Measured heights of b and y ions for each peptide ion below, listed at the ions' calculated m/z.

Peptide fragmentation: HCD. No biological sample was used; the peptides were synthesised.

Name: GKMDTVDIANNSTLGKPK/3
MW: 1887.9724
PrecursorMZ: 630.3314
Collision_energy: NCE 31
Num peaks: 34
147.113 15 y(1)
186.124 82 b(2)
244.166 100 y(2)
317.164 12 b(3)
365.727 6 y(7)^2
372.261 7 y(3)
374.171 9 b(7)^2
422.748 8 y(8)^2
429.282 45 y(4)
430.713 5 b(8)^2
432.191 17 b(4)
466.231 6 b(9)^2
479.769 22 y(9)^2
515.288 15 y(10)^2
533.239 12 b(5)
542.366 36 y(5)
571.830 8 y(11)^2
580.274 7 b(11)^2
623.790 7 b(12)^2
629.344 15 y(12)^2
632.307 17 b(6)
643.414 46 y(6)
678.878 9 y(13)^2
730.446 43 y(7)
747.334 68 b(7)
786.915 26 y(15)^2
844.489 49 y(8)
852.435 49 y(16)^2
860.418 37 b(8)
931.455 28 b(9)
958.532 34 y(9)
1029.569 22 y(10)
1045.498 12 b(10)
1257.680 8 y(12)

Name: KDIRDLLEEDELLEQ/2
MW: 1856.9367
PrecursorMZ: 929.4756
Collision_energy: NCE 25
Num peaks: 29
147.076 14 y(1)
244.129 10 b(2)
276.119 15 y(2)
357.213 1 b(3)
389.203 12 y(3)
502.287 4 y(4)
513.314 2 b(4)
614.314 3 b(10)^2
628.341 3 b(5)
631.330 5 y(5)
678.836 16 b(11)^2
735.378 38 b(12)^2
741.425 4 b(6)
746.357 2 y(6)
791.920 52 b(13)^2
807.915 1 y(13)^2
854.509 8 b(7)
856.441 100 b(14)^2
865.428 2 y(14)^2
875.399 2 y(7)
983.552 7 b(8)
1004.442 2 y(8)
1112.595 5 b(9)
1227.622 6 b(10)
1356.664 5 b(11)
1469.748 6 b(12)
1582.832 5 b(13)
1614.822 2 y(13)
1711.875 1 b(14)

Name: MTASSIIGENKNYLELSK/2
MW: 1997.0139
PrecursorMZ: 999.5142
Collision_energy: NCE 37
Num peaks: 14
147.113 47 y(1)
233.095 95 b(2)
234.145 100 y(2)
304.133 18 b(3)
347.229 54 y(3)
476.271 18 y(4)
478.197 12 b(5)
589.356 41 y(5)
752.419 20 y(6)
866.462 20 y(7)
994.557 18 y(8)
1108.600 36 y(9)
1294.664 65 y(11)
1407.748 44 y(12)

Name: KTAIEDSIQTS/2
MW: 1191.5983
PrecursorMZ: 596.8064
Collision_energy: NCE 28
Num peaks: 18
106.050 12 y(1)
207.098 100 y(2)
230.150 4 b(2)
301.187 3 b(3)
335.156 18 y(3)
373.190 6 b(7)^2
414.271 18 b(4)
429.732 6 b(8)^2
493.761 10 b(9)^2
535.272 7 y(5)
543.314 11 b(5)
544.285 28 b(10)^2
658.341 13 b(6)
745.373 47 b(7)
779.342 3 y(7)
858.457 83 b(8)
986.515 99 b(9)
1087.563 4 b(10)